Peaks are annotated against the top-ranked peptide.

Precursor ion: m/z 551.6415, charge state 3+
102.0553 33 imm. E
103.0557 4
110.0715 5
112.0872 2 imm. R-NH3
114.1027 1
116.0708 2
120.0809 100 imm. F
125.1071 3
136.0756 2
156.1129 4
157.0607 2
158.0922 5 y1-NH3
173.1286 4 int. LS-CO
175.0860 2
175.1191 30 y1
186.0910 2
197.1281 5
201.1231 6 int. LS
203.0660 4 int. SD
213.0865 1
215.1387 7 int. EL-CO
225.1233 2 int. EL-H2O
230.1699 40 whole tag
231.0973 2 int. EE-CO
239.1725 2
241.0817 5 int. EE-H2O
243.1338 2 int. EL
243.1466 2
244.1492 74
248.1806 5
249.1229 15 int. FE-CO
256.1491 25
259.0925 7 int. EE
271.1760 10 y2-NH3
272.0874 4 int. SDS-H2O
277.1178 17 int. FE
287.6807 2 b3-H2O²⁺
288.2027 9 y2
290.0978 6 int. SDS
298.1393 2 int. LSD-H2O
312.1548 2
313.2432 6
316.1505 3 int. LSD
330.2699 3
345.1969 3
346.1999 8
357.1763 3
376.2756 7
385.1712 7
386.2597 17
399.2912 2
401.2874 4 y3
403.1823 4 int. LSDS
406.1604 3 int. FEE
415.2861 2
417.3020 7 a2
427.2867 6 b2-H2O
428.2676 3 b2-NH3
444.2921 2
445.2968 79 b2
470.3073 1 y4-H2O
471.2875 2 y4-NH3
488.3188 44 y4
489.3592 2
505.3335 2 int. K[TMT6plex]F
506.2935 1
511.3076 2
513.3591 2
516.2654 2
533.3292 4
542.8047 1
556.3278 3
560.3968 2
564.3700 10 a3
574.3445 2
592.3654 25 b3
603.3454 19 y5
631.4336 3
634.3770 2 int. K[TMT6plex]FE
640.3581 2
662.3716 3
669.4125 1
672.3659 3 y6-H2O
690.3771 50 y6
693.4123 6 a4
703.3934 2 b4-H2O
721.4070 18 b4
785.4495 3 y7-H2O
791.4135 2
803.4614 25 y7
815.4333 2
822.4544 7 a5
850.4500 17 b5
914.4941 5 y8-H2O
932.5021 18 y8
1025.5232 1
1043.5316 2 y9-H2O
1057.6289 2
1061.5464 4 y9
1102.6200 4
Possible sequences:
  SK[TMT6plex]FEELSDSLIR: firm
Modified residues: a TMT 6/10/11-plex tag on K2; Calculated monoisotopic mass: 1651.8984 Da; Error: +2.6 ppm; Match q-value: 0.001

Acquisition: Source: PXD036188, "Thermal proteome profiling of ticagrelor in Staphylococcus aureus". The origin of the sample is Staphylococcus aureus. The sample: tmt mix: ticagrelor doses and temperatures (2D thermal proteome profiling). Proteolytic enzyme: trypsin. The measurements were made on Q Exactive.